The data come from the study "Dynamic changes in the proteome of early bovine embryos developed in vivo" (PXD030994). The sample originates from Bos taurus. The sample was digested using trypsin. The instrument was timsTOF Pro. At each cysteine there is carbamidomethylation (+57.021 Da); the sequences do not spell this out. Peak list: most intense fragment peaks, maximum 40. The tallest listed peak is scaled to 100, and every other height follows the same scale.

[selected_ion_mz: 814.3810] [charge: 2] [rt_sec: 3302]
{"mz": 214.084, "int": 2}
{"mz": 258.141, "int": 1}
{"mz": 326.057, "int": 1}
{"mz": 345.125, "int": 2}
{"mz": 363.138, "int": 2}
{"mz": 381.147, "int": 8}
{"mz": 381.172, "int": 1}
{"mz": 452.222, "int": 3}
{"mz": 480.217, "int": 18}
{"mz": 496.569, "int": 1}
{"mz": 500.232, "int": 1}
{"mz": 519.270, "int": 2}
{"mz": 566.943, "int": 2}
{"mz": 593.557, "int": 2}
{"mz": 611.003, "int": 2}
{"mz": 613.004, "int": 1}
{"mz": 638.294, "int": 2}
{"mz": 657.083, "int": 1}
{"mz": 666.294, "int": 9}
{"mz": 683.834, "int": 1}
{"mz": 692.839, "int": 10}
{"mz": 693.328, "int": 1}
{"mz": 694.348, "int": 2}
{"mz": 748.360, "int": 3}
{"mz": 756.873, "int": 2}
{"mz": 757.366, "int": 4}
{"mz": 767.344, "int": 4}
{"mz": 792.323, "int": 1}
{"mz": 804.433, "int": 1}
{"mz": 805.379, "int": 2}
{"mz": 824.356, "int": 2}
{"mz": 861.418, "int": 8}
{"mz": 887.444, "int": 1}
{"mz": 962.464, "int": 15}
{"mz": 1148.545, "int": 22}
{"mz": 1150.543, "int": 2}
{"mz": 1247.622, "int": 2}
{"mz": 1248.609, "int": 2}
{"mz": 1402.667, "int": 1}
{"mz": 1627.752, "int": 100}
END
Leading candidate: DQHVWTGGLDACLR (prob. 99%)
Molecular formula: C69H106N22O22S | Calculated monoisotopic mass: 1626.7573 Da | Explained intensity: 85% | Backbone bonds with an ion: 8 of 13 | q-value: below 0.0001 | Protein match: Transducin-like enhancer protein 6 (TLE6, A0AAA9ST08) | Position in protein: 463-476 | Organism: Bos taurus | Order taken from the database: G8-D10, A11-R14
Fragment matches: 519.270 y4 | 861.418 y8 | 962.464 y9 | 1148.545 y10 | 1247.622 y11 | 692.839 y12^2 | 756.873 y13^2 | 381.147 b3 | 480.217 b4 | 666.294 b5 | 767.344 b6 | 824.356 b7 | 683.834 y12-H2O^2 | 748.360 y13-NH3^2 | 363.138 b3-H2O | 452.222 a4 | 805.379 parent-H2O^2 | 1627.752 parent